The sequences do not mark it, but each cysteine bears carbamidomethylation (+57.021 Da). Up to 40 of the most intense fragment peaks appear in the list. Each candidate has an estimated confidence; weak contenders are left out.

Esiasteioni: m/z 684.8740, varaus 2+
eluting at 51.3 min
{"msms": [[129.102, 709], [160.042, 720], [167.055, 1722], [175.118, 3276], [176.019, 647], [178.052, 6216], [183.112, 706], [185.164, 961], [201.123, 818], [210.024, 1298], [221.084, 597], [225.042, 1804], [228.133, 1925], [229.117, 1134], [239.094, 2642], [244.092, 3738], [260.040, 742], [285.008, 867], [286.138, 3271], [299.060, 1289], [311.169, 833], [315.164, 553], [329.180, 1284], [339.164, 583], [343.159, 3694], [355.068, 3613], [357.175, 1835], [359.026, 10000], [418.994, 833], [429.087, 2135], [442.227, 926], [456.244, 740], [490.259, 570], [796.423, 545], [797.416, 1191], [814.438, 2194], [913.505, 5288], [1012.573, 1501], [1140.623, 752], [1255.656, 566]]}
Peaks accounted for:
175.118,y1 +R
490.259,y4 +SLD
814.438,y7 +QPV
913.505,y8 +V
1012.573,y9 +V
1140.623,y11 +GA
1255.656,y12 +D
229.117,b2 +ID
286.138,b3 +G
357.175,b4 +A
456.244,b5 +V
796.423,y7-H2O
797.416,y7-NH3
339.164,b4-H2O
201.123,a2
329.180,a4
228.133,int(GAV)
244.092,int(DGA)
343.159,int(DGAV)
Potential peptides: {"IDGAVVQPVSLDR": "almost certain"}
Mods: none
Elemental formula: C59H101N17O20
Theoretical neutral mass: 1367.7409 Da
Cleavages seen: 8 of 12
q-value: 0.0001
Organism: Nitrospira moscoviensis
Residues the ladder does not order: Q7-V9, S10-D12

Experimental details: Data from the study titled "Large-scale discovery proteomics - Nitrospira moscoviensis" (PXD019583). The sample was prepared from Nitrospira moscoviensis. Experimental condition: run type: fraction series; strain: M-1; genome: NZ_CP011801.1; material: cells; medium: NOB mineral salts medium with nitrite; setting: membrane bioreactor, steady state; extract: soluble protein fraction, high pH reversed-phase fractionated; fraction: high pH fraction 4. The sample was digested using trypsin. Instrument used: Q Exactive.